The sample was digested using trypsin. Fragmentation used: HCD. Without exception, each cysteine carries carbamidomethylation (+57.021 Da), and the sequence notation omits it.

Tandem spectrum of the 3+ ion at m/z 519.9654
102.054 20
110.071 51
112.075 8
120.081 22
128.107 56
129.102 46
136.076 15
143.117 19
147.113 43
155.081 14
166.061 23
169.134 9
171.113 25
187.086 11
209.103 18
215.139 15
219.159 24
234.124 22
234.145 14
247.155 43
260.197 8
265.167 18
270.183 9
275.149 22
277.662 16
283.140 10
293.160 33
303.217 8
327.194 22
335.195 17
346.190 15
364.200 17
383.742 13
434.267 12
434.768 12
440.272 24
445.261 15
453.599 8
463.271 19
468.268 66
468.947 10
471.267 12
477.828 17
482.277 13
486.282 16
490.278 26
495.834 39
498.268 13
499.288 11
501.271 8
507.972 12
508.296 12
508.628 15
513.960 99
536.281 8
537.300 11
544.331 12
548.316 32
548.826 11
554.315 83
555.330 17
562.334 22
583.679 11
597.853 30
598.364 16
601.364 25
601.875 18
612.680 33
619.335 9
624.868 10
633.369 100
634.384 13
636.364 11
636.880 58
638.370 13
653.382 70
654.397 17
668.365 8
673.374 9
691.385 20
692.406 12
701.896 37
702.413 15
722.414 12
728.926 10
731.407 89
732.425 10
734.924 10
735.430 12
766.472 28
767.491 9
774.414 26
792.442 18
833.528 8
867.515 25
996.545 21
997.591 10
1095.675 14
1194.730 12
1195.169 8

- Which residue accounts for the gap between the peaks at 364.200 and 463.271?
  The observed gap, 99.071, agrees with the residue mass of valine (V), 99.068.

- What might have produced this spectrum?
  [Acetyl]-LHAVVETLVNHRK (confidence 0.99)

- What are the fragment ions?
    147.113 y1
  303.217 y2
  440.272 y3
  554.315 y4
  277.662 y4++
  653.382 y5
  327.194 y5++
  766.472 y6
  383.742 y6++
  867.515 y7
  434.267 y7++
  996.545 y8
  548.316 y9++
  597.853 y10++
  633.369 y11++
  701.896 y12++
  468.268 y12+++
  293.160 b2
  364.200 b3
  463.271 b4
  562.334 b5
  691.385 b6
  346.190 b6++
  129.102 y1-H2O
  537.300 y4-NH3
  636.364 y5-NH3
  490.278 y8-NH3++
  624.868 y11-NH3++
  275.149 b2-H2O
  445.261 b4-H2O
  544.331 b5-H2O
  673.374 b6-H2O
  774.414 b7-H2O
  619.335 b11-H2O++
  128.107 a1
  265.167 a2
  513.960 parent-H2O+++
  143.117 internal AV-CO
  171.113 internal AV
  209.103 internal HA
  215.139 internal TL
  270.183 internal AVV
  102.054 immonium E
  110.071 immonium H
  434.768 y7++ isotope